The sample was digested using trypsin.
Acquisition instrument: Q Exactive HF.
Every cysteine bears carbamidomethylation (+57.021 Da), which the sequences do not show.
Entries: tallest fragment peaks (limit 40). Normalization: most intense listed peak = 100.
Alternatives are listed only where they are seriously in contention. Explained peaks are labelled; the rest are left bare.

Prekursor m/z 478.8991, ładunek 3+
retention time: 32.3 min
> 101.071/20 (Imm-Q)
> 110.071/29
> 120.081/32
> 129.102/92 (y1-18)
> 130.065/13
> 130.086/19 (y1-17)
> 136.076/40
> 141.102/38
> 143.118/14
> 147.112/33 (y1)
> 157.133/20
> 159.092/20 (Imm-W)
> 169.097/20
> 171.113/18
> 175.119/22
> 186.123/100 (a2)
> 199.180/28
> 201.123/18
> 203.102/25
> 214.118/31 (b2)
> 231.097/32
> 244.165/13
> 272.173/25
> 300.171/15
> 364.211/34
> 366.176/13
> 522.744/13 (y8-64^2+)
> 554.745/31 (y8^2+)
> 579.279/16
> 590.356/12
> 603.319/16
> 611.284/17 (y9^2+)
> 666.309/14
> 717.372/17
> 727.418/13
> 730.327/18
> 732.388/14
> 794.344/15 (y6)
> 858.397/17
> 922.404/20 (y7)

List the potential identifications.
NVLWQM[Oxidation]DNDRK (very high, 99%)

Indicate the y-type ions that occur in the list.
y1, y6, y7, y8 and y9.

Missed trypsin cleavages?
1 skipped, after R10.